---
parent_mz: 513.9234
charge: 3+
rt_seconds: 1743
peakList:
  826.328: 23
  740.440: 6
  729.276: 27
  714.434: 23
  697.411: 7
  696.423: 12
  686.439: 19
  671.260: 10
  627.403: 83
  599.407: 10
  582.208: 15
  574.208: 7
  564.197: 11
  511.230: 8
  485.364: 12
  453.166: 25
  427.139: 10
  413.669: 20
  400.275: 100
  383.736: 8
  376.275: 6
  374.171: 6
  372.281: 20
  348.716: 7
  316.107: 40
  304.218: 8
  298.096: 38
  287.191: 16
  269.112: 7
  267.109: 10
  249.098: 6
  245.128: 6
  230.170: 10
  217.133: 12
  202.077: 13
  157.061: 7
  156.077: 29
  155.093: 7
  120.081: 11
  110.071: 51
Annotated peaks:
156.077 y1
316.107 y2
453.166 y3
582.208 y4
729.276 y5
826.328 y6
413.669 y6^2+
287.191 b1
400.275 b2
627.403 b4
714.434 b5
298.096 y2-H2O
564.197 y4-H2O
696.423 b5-H2O
697.411 b5-NH3
372.281 a2
485.364 a3
599.407 a4
686.439 a5
217.133 int PF-CO
245.128 int PF
249.098 int EH-H2O
267.109 int EH
374.171 int PFE
427.139 int EHC[Carbamidomethyl]
511.230 int PFEH
574.208 int FEHC[Carbamidomethyl]
671.260 int PFEHC[Carbamidomethyl]
110.071 Imm-H
120.081 Imm-F
230.170 cleaved tag
Top hit: [TMT6plex]-GLLNSPFEHC[Carbamidomethyl]H (99%)
Molecular formula: C65[13C]4H103N18[15N]O19S; Explained intensity: 91%; Cleavages seen: 9 of 10; Peptide ends: one end was not made by the enzyme; Order not shown by the fragments: L3-N4

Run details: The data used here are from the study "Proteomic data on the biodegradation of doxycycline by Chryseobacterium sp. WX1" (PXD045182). The sample originates from Chryseobacterium sp. P567. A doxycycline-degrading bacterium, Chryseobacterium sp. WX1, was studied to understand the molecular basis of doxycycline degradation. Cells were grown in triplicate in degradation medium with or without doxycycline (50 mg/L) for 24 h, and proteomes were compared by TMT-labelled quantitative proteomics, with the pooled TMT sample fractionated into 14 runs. Experimental condition: strain: WX1; material: cells; time: 24 h; medium: doxycycline degradation medium. The protease here was trypsin. Recorded with HCD fragmentation (instrument: Orbitrap Exploris 480).